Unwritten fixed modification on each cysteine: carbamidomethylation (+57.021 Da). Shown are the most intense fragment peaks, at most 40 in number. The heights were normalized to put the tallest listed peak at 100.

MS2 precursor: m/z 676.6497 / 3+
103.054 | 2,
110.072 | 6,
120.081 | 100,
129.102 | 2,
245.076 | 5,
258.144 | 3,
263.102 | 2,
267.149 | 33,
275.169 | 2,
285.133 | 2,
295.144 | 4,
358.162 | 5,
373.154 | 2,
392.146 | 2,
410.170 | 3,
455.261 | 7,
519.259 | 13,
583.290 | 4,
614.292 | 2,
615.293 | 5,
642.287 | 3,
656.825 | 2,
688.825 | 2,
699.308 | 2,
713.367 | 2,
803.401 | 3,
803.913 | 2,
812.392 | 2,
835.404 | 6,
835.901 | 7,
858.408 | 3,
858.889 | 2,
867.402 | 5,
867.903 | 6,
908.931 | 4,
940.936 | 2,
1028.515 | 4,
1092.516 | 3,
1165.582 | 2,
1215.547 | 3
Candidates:
#1 FFDELFHGIM(ox)QQPM(ox)QK (99%)
Modified residues: oxidation on M10 and oxidation on M14 | Measured neutral mass: 2026.927 Da | Order taken from the database: E4-L5, G8-Q12, P13-M14, Q15-K16
Peak labels: y(2) = 275.169, y(4) = 519.259, y(9) = 1092.516, y(10)(2+) = 615.293, y(11)(2+) = 688.825, y(14)(2+) = 867.402, y(15)(2+) = 940.936, b(2) = 295.144, b(3) = 410.170, y(1)-H2O = 129.102, y(2)-NH3 = 258.144, y(4)-CH4SO = 455.261, y(7)-CH4SO = 858.408, y(9)-CH4SO = 1028.515, y(10)-CH4SO = 1165.582, y(10)-CH4SO(2+) = 583.290, y(11)-CH4SO(2+) = 656.825, y(14)-CH4SO(2+) = 835.404, y(14)-NH3(2+) = 858.889, y(15)-CH4SO(2+) = 908.931, a(2) = 267.149, internal-DE = 245.076, internal-FD = 263.102, internal-FH = 285.133, internal-DEL = 358.162, internal-QPM(ox) = 373.154, internal-FDE = 392.146, Imm-H = 110.072, Imm-F = 120.081, y(14)-CH4SO(2+) iso1 = 835.901, y(14)(2+) iso1 = 867.903

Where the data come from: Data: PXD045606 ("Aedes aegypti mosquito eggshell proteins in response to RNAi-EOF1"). Sample from Aedes aegypti aegypti. Sample conditions: material: eggshell from mature ovarian follicles; extract: 6 M guanidine hydrochloride extraction, gel band; time: 4 days after blood meal. Proteins were subjected to digestion with trypsin. Tandem mass spectra were obtained on Q Exactive Plus.